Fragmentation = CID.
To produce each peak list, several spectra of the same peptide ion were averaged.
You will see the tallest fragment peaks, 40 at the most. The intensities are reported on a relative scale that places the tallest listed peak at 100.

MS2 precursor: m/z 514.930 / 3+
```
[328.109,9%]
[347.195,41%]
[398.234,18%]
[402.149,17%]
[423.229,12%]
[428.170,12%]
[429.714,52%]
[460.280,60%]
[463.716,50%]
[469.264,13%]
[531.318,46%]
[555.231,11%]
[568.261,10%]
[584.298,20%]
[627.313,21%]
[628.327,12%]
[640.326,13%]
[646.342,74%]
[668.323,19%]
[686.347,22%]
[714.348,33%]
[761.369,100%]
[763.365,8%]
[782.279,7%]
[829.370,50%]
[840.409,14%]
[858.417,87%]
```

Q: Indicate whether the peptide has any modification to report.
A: Negative.

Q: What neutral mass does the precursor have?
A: By the relation M = (m/z − 1.00728) × 3, M is 1541.768 Da.

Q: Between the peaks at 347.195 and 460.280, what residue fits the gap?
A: Delta = 113.085; match: leucine or isoleucine (L/I) (residue mass 113.084).

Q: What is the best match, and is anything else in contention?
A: VLANADTPDDALTAR
P(correct): 99%

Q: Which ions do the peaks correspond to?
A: 328.109 (PDD internal), 347.195 (y3), 398.234 (b4), 429.714 (y8++), 460.280 (y4), 469.264 (b5), 531.318 (y5), 584.298 (b6), 628.327 (y6-H2O), 646.342 (y6), 668.323 (b7-NH3), 761.369 (y7), 840.409 (y8-H2O), 858.417 (y8)

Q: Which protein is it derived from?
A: Pyruvate, phosphate dikinase 1, chloroplastic (PPDK1, P11155), residues 610 to 624.

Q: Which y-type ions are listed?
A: y3, y4, y5, y6, y7 and y8.

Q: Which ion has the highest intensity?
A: What appears at m/z 761.369 is y7, namely the last 7 residues (DDALTAR), charge 1+.

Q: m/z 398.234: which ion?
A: The signal at m/z 398.234 is annotated b4: the first 4 residues (VLAN), charge 1+.